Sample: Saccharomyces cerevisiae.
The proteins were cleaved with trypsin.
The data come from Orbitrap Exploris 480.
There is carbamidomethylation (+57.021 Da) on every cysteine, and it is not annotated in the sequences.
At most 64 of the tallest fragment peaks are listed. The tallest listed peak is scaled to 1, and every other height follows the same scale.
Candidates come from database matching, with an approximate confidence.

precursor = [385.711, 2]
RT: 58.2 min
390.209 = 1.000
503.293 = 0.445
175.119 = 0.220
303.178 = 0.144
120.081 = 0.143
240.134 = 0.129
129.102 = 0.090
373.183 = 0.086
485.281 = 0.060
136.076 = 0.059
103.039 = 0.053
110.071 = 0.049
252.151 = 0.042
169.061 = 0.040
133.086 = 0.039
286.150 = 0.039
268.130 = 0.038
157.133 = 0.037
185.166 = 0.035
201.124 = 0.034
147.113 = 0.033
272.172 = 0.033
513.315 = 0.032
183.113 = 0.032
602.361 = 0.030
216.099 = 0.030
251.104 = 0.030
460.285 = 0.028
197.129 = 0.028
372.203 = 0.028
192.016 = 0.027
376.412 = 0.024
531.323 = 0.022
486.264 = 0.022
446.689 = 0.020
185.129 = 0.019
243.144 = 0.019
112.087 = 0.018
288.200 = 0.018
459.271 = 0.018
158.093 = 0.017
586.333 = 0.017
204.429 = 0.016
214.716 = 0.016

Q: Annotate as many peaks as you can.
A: [(175.119, "y1 +R"), (303.178, "y2 +Q"), (390.209, "y3 +S"), (503.293, "y4 +L"), (252.151, "y4^2+"), (602.361, "y5 +V"), (169.061, "b2 +(-17.03)-QG"), (268.130, "b3 +V"), (158.093, "y1-17"), (286.150, "y2-17"), (373.183, "y3-17"), (485.281, "y4-18"), (486.264, "y4-17"), (243.144, "y4-18^2+"), (251.104, "b3-17"), (240.134, "a3"), (183.113, "internal-LS-18"), (201.124, "internal-LS"), (216.099, "internal-SQ"), (112.087, "R-17 immonium")]

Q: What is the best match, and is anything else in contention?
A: (-17.03)-QGVLSQR (almost certain)

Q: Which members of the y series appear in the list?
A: y1, y2, y3, y4 and y5.

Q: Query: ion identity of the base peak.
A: The peak at m/z 390.209 is y3: the last 3 residues (SQR), charge 1+.

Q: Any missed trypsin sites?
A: Zero missed sites.